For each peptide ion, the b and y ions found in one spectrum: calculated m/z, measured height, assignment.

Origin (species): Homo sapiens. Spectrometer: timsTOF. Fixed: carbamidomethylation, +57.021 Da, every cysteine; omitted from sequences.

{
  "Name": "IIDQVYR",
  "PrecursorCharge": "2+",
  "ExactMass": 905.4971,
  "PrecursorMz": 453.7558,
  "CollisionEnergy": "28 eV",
  "productMz": [227.175, 338.182, 342.202, 437.251, 470.261, 565.309, 569.329, 680.336, 793.420],
  "ab": [16.92, 13.38, 7.43, 18.59, 8.55, 21.37, 26.76, 100.00, 26.39],
  "label": ["b2", "y2", "b3", "y3", "b4", "y4", "b5", "y5", "y6"]
}

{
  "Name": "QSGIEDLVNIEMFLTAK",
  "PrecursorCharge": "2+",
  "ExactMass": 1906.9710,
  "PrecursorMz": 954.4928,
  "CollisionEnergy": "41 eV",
  "productMz": [386.203, 432.282, 515.246, 630.273, 839.433, 842.425, 952.517, 956.468, 1066.560, 1069.552, 1165.629, 1393.740, 1476.704],
  "ab": [88.77, 79.79, 51.71, 46.07, 41.58, 94.38, 50.59, 48.32, 60.69, 49.44, 100.00, 58.45, 46.07],
  "label": ["b4", "y4", "b5", "b6", "y7", "b8", "y8", "b9", "y9", "b10", "y10", "y12", "b13"]
}

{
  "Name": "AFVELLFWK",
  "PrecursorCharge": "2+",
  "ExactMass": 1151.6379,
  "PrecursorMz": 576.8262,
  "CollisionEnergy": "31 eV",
  "productMz": [219.113, 318.181, 333.192, 447.224, 480.261, 560.308, 593.345, 673.392, 706.429, 835.471, 934.540, 1081.608],
  "ab": [65.48, 80.62, 66.06, 43.63, 47.88, 27.88, 38.79, 25.46, 100.00, 89.70, 87.89, 37.57],
  "label": ["b2", "b3", "y2", "b4", "y3", "b5", "y4", "b6", "y5", "y6", "y7", "y8"]
}

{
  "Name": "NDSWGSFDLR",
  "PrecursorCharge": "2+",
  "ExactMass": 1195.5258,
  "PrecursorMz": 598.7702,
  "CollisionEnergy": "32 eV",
  "productMz": [230.077, 288.203, 317.109, 403.230, 550.298, 560.210, 637.330, 647.242, 694.352, 880.431, 967.463, 1082.490],
  "ab": [8.91, 5.80, 10.87, 6.93, 30.44, 7.97, 4.45, 8.39, 100.00, 16.04, 17.08, 6.21],
  "label": ["b2", "y2", "b3", "y3", "y4", "b5", "y5", "b6", "y6", "y7", "y8", "y9"]
}

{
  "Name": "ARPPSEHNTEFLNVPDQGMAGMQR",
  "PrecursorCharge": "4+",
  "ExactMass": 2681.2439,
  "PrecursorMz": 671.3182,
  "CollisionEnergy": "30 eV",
  "productMz": [303.178, 434.218, 439.702, 491.239, 495.741, 497.216, 545.742, 560.263, 562.277, 595.276, 633.797, 638.326, 690.339, 693.317, 747.360, 750.339, 775.385, 796.894, 878.397, 889.427, 902.934, 990.475, 993.424, 995.474, 1090.477, 1119.518, 1266.586, 1592.782],
  "ab": [31.13, 21.52, 39.06, 57.28, 37.43, 25.83, 100.00, 51.32, 25.17, 46.36, 50.68, 18.87, 18.54, 15.56, 59.91, 17.88, 16.55, 57.28, 27.15, 14.58, 19.53, 34.45, 35.77, 29.15, 34.45, 18.54, 17.22, 47.02],
  "label": ["y2", "y3", "y8^2", "y4", "b9^2", "y9^2", "y10^2", "b10^2", "y5", "y11^2", "b11^2", "b6", "b12^2", "y6", "b13^2", "y7", "b7", "b14^2", "y8", "b8", "b16^2", "b9", "y9", "b18^2", "y10", "b10", "b11", "b14"]
}